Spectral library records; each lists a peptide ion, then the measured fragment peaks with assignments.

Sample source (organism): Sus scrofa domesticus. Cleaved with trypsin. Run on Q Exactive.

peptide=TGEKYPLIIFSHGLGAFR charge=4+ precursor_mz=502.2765
620.350|100 <y6>
379.208|66 <y7 2+>
579.276|58 <b5>
110.072|47 <imm(H)>
496.258|45 <y9 2+>
120.081|43 <imm(F)>
844.440|42 <y8>
129.102|38
991.508|38 <y9>
299.061|38
422.724|33 <y8 2+>
199.180|32 <int LI-CO>
789.412|31 <b7>
552.802|30 <y10 2+>
324.671|28
450.246|27 <y4>
757.410|27 <y7>
561.265|23 <b5-H2O>
136.076|20 <imm(Y)>
175.119|20 <y1>
563.330|19 <y5>
233.165|19 <int IF-CO>
338.668|19 <b6 2+>
416.214|17 <b4>
225.098|16 <int SH>
415.036|13
227.175|13 <int LI>
159.077|13 <b2>
211.144|12 <int PL>
167.055|12
1104.585|10 <y10>
183.149|10 <int PL-CO>
396.203|10
676.330|10 <b6>
240.133|10 <int EK-H2O>
609.341|9 <y11 2+>
195.087|9 <int HG>
261.160|9 <int IF>
647.337|8
197.103|7 <int SH-CO>
381.212|7
761.411|7
771.398|7 <b7-H2O>
131.081|7 <a2>
288.119|6 <b3>
354.155|6 <int FSH-H2O>
344.976|6
359.027|6
115.087|6
324.227|6 <int PLI>
626.345|6
405.206|6
484.302|6
282.119|5 <int SHG>
551.278|5 <a5>
478.228|5 <int GEKY>
487.249|5 <y9-H2O 2+>
372.165|5 <int FSH>
542.270|5
827.413|5 <y8-NH3>
158.092|5 <y1-NH3>
258.144|5 <int EK>
305.160|5 <y2-NH3>
239.094|5
Posterior probability: 99%

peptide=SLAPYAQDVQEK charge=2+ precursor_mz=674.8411
201.123|100 <b2>
173.128|88 <a2>
817.404|69 <y7>
233.128|53 <int PY-CO>
1077.519|43 <y9>
980.465|40 <y8>
539.263|30 <y9 2+>
261.123|26 <int PY>
746.368|21 <y6>
503.283|21 <y4>
136.076|19 <imm(Y)>
575.241|17
147.113|17 <y1>
332.160|16 <int APY>
618.310|16 <y5>
129.102|15 <y1-H2O>
386.204|14 <y3-H2O>
272.160|13 <b3>
404.211|13 <y3>
387.187|11 <y3-NH3>
169.097|11 <int AP>
141.102|10 <int AP-CO>
258.145|10 <y2-H2O>
276.156|9 <y2>
460.218|9 <int PYAQ>
729.333|9 <y6-NH3>
130.086|9 <y1-NH3>
1001.448|8
315.130|7 <int AQD>
1148.535|6
102.055|5 <imm(E)>
101.072|5 <imm(Q)>
163.465|3
728.350|3 <y6-H2O>
343.160|3 <int QDV>
414.195|3 <int AQDV>
120.081|3
574.779|3 <y10 2+>
258.109|3 <int QE>
653.880|3
233.105|3
619.305|2
240.134|2
529.239|2
557.230|2
235.108|2 <int YA>
349.186|2
244.092|2 <int QD>
228.135|2 <int VQ>
886.422|2
980.280|2
403.198|2 <int APYA>
1000.451|2
931.411|2
782.365|2
963.437|2 <y8-NH3>
643.294|2
800.373|2 <y7-NH3>
326.132|2
530.258|2 <y9-H2O 2+>
201.142|2
187.107|2
657.279|2
108.943|2
Posterior probability: 99%

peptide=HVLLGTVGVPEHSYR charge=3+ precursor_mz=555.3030
788.367|100 <y6>
110.072|58 <imm(H)>
129.102|45 <int VG-CO>
394.688|40 <y6 2+>
209.139|37 <a2>
562.272|36 <y4>
237.134|29 <b2>
944.454|22 <y8>
621.370|21 <b6>
120.081|18
777.464|17 <b8>
603.362|17 <b6-H2O>
425.216|15 <y3>
175.119|15 <y1>
136.076|14 <imm(Y)>
199.107|13 <int PE-CO>
281.638|12 <y4 2+>
332.210|12 <b3-H2O>
496.290|11
691.311|11 <y5>
350.217|10 <b3>
164.118|10
147.113|9
759.445|9 <b8-H2O>
227.103|9 <int PE>
199.180|9 <int LL-CO>
463.302|8 <b4>
201.123|8 <int TV>
520.322|7 <b5>
771.338|7 <y6-NH3>
1201.573|7
328.209|6
1043.513|6
337.719|6
185.165|4 <int VL-CO>
102.055|4 <imm(E)>
173.128|4 <int TV-CO>
770.351|4 <y6-H2O>
790.363|3
183.113|3 <int TV-H2O>
887.434|3 <y7>
740.440|3
749.464|3 <a8>
163.463|3
130.086|3
545.249|3 <y4-NH3>
197.128|3 <int VP>
227.176|3 <int LL>
240.135|3
653.877|3
203.150|3
159.077|3 <int GT>
157.097|3 <int VG>
244.164|3
254.150|3 <int GVP>
664.371|3
364.161|3 <int PEH>
721.366|3
228.134|3
351.717|3 <b7-H2O 2+>
351.153|3
213.159|2 <int VL>
171.150|2
729.334|2
Posterior probability: 99%

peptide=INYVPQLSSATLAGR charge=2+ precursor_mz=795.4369
1100.604|100 <y11>
228.134|64 <b2>
391.197|40 <b3>
762.408|10 <y8>
875.494|10 <y9>
226.119|9 <int PQ>
550.806|7 <y11 2+>
136.076|7 <imm(Y)>
122.292|5
235.143|5 <int YV-CO>
1199.679|5 <y12>
346.175|4
1083.594|4
339.201|4 <int PQL>
1003.556|4 <y10>
211.107|4 <b2-NH3>
377.181|3 <int NYV>
1362.725|3 <y13>
675.379|3 <y7>
1082.603|3 <y11-H2O>
462.270|3 <a4>
445.244|3
278.112|2 <int NY>
250.118|2 <int NY-CO>
490.262|2 <b4>
200.139|2 <a2>
175.119|2 <y1>
986.523|2 <y10-NH3>
183.112|2
363.203|2 <a3>
122.403|2
122.282|2
542.293|2 <y11-NH3 2+>
303.177|2 <y3>
232.140|2 <y2>
517.312|2 <y5>
120.080|1
804.458|1
263.139|1 <int YV>
129.102|1
1056.591|1
373.187|1 <b3-H2O>
374.172|1 <b3-NH3>
588.346|1 <y6>
115.086|1
282.181|1
416.262|1 <y4>
Posterior probability: 99%